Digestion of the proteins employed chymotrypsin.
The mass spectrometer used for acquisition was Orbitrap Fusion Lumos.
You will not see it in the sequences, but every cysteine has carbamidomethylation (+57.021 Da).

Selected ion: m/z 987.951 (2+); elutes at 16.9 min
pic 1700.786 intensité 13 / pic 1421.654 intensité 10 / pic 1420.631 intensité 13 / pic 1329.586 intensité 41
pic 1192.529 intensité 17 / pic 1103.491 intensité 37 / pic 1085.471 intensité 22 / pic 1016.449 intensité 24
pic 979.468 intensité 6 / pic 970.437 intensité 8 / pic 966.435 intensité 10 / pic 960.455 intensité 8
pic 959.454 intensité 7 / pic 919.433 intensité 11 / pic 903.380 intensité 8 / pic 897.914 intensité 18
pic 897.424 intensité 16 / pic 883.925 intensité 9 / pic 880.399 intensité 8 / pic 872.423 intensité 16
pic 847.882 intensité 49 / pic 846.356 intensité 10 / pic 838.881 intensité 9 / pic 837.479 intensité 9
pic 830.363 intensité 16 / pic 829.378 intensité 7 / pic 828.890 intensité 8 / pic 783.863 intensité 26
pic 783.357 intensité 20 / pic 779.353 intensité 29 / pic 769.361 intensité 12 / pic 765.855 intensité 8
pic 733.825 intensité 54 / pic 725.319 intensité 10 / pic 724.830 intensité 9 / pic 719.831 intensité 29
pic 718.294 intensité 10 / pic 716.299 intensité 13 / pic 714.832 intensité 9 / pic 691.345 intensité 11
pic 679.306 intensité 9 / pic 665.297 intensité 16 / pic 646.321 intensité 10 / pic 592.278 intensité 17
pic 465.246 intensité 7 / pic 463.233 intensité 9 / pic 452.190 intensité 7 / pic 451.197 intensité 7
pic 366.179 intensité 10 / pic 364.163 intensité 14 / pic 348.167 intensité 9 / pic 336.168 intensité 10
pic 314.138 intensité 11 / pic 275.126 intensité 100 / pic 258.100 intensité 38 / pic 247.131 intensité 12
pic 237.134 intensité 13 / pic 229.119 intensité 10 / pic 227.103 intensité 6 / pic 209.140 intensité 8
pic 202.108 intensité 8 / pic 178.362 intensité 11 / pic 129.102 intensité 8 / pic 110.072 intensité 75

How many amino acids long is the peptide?
Residue count: 17.

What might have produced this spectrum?
HHGQEEQGLSPEHVEVY
Conf.: 99%

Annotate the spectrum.
110.072,immonium H
209.140,int HV-CO
227.103,int PE
229.119,int VE
237.134,int HV
247.131,a2
275.126,b2
314.138,b3-H2O
348.167,int EHV-H2O
364.163,int PEH
366.179,int EHV
451.197,int SPEH
452.190,b8^2
463.233,int PEHV
465.246,int HVEV
592.278,int PEHVE
646.321,y5
665.297,b12^2
691.345,int PEHVEV
718.294,b6
724.830,b13-H2O^2
725.319,b13-NH3^2
733.825,b13^2
783.357,b14^2
783.863,b14^2+i
838.881,b15-H2O^2
846.356,b7
847.882,b15^2
872.423,y7
897.424,b16^2
903.380,b8
919.433,y16^2
959.454,y8
960.455,y8+i
1016.449,b9
1085.471,b10-H2O
1103.491,b10
1329.586,b12
1700.786,y15